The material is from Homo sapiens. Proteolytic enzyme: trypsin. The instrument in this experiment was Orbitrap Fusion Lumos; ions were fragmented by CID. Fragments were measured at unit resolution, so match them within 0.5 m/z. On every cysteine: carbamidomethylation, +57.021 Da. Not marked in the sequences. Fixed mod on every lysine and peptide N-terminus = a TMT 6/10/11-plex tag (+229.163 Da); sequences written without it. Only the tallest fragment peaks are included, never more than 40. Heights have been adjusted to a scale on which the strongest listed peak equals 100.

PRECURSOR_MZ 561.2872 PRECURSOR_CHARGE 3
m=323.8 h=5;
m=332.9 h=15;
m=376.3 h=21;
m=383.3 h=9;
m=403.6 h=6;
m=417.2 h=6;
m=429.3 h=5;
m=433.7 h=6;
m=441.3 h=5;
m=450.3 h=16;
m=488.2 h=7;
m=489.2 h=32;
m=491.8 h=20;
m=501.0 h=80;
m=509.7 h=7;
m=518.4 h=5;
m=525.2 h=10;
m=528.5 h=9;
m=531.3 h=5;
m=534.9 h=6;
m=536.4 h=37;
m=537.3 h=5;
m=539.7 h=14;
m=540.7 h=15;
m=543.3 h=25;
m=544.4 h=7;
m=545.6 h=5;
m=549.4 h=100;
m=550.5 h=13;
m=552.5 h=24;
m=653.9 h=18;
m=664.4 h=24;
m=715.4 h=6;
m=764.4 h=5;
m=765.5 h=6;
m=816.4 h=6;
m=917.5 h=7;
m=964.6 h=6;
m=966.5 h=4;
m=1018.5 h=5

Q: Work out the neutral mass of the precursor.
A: A neutral mass of 1680.840 Da follows from (m/z − 1.00728) × 3.

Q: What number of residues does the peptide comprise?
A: 11 amino acid residues.

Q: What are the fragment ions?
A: 376.3 y1 +K, 536.4 y2 +C, 664.4 y3 +Q, 332.9 y3^2, 765.5 y4 +T, 383.3 y4^2, 433.7 y5^2 +T, 489.2 b3 +SDG, 715.4 b5 +PE, 816.4 b6 +T, 917.5 b7 +T, 1018.5 b8 +T, 509.7 b8^2, 653.9 b10^2 +QC, 518.4 y2-H2O, 539.7 y7-H2O^2, 450.3 b7-H2O^2, 501.0 b8-H2O^2, 537.3 y2 13C

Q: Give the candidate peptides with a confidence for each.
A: SDGPETTTQCK (high)

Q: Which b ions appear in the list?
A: b3, b5, b6, b7, b8 and b10.

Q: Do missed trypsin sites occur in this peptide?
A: Zero missed sites.

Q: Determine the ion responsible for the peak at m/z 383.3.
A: The peak at m/z 383.3 comes from y4^2, that is, the last 4 residues (TQCK), charge 2+.

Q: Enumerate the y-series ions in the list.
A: y1, y2, y3, y4 and y5.